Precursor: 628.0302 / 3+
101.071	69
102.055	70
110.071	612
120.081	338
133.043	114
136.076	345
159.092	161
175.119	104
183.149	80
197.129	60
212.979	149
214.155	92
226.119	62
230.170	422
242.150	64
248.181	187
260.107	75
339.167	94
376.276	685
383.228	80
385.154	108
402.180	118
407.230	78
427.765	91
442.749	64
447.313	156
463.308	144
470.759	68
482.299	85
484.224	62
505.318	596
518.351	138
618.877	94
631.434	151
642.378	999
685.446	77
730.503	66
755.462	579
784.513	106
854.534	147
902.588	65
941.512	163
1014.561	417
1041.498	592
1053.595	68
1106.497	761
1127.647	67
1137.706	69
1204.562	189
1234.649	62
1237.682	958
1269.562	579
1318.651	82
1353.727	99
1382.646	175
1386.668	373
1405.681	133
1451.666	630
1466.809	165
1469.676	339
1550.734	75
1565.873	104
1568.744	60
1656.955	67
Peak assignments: 376.276 [y1+] | 463.308 [y2+] | 685.446 [b4+] | 784.513 [b5+] | 101.071 [Imm-Q] | 102.055 [Imm-E] | 120.081 [Imm-F] | 230.170 [cleaved tag]
Match: [TMT6plex]-IITQVFEMDISK[TMT6plex]
Confidence: very likely
Molecular formula: C80[13C]8H146N16[15N]2O24S
Monoisotopic mass: 1881.0687 Da
Share of listed intensity explained: 14%
Cleavages seen: 4 of 11
Protein match: TBC1 domain family member 4 (TBC1D4, O60343)
Location: 1159-1170
Taxon: Homo sapiens
Observed mass: 1881.069 Da
Order taken from the database: I1-Q4, F6-I10

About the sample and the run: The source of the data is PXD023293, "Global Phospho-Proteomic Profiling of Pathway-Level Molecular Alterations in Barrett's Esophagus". Source species: Homo sapiens. The sample: material: esophageal biopsy; multiplexed: Barrett's esophagus, paired adjacent normal and non-Barrett's control biopsies. Digested with trypsin. MS instrument: Q Exactive HF-X. These are deconvoluted peaks, so an ion of higher charge, the precursor included, can appear at its 1+ m/z.